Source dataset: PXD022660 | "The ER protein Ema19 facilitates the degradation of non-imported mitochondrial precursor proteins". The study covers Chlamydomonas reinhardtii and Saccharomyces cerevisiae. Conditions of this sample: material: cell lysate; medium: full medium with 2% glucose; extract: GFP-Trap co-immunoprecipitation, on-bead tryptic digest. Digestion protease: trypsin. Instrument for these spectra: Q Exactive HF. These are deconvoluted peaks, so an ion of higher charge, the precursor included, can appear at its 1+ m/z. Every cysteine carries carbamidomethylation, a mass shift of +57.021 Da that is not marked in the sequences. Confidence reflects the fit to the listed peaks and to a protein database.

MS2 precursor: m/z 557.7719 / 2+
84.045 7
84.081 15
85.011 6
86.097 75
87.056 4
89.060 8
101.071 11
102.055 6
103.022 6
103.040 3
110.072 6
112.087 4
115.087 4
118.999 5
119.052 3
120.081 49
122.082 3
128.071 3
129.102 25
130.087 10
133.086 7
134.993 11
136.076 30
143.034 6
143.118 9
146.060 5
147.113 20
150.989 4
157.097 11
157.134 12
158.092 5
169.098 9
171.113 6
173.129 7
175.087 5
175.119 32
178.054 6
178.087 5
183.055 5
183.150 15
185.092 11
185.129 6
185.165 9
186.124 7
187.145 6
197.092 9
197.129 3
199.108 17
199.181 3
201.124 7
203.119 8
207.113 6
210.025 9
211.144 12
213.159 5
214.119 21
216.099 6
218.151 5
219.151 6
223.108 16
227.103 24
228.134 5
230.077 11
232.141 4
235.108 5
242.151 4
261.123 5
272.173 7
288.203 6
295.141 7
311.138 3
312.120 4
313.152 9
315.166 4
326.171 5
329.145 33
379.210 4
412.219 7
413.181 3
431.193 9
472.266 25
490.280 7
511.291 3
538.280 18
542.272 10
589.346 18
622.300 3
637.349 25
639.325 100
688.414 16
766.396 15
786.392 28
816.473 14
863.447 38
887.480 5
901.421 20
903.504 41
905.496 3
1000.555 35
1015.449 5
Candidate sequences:
1. VNDFPYFGR (0.99)
Modified residues: none; Calculated monoisotopic mass: 1113.5243 Da; Explained intensity: 30%; Bonds covered: 7 of 8; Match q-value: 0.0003; Source protein: DNA polymerase delta catalytic subunit (POL3, P15436); Position in protein: 420-428; Protein's organism: Saccharomyces cerevisiae; Order not shown by the fragments: V1-N2
Peaks accounted for: {"639.33": "y5", "120.08": "immonium F", "329.15": "b3", "175.12": "y1", "136.08": "immonium Y", "786.39": "y6", "214.12": "b2", "901.42": "y7", "542.27": "y4", "197.09": "b2-17", "186.12": "a2", "158.09": "y1-17", "312.12": "b3-17", "87.06": "immonium N", "112.09": "immonium R-17", "232.14": "y2", "379.21": "y3", "622.30": "y5-17", "311.14": "b3-18"}